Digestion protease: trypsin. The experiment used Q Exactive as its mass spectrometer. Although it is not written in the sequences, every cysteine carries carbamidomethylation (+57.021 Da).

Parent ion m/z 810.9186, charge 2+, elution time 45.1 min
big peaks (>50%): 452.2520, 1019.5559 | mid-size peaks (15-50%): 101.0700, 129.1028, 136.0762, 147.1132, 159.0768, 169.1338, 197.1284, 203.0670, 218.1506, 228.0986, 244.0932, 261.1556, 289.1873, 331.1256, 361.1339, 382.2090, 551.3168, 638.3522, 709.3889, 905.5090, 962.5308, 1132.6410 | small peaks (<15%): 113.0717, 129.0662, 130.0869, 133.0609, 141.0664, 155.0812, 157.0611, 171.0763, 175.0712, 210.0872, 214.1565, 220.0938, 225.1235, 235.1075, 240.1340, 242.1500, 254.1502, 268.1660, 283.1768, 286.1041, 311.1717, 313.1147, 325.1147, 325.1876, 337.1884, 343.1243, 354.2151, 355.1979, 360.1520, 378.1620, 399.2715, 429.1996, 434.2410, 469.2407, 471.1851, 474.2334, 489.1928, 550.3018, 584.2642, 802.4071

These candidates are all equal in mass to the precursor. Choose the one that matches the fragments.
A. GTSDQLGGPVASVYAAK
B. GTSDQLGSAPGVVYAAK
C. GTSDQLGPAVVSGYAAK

GTSDQLGGPVASVYAAK, candidate A. Matched b and y fragment ions: 14 for A, 11 for B and 10 for C.

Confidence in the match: 0.99
Ion assignments:
  1019.56 y11
  452.25 y4
  638.35 y6
  709.39 y7
  218.15 y2
  905.51 y9
  962.53 y10
  203.07 internal-SD
  331.13 internal-SDQ
  289.19 y3
  101.07 Q immonium
  159.08 b2
  244.09 internal-DQ
  228.10 b3-H2O
  169.13 internal-PV-CO
  136.08 Y immonium
  1132.64 y12
  147.11 y1
  551.32 y5
  197.13 internal-PV
  129.10 y1-H2O
  361.13 b4
  141.07 b2-H2O
  471.19 b5-H2O
  268.17 internal-PVA
  343.12 b4-H2O
  584.26 b6-H2O
  130.09 y1-NH3
  311.17 internal-GGPV
  235.11 internal-YA
  214.16 internal-QL-CO
  355.20 internal-PVAS
  313.11 internal-SDQ-H2O
  254.15 internal-GPV
  242.15 internal-QL
  489.19 b5
  802.41 precursor-NH3²⁺
  325.19 internal-LGGP
  175.07 internal-SD-CO
  155.08 internal-GP
  434.24 y4-H2O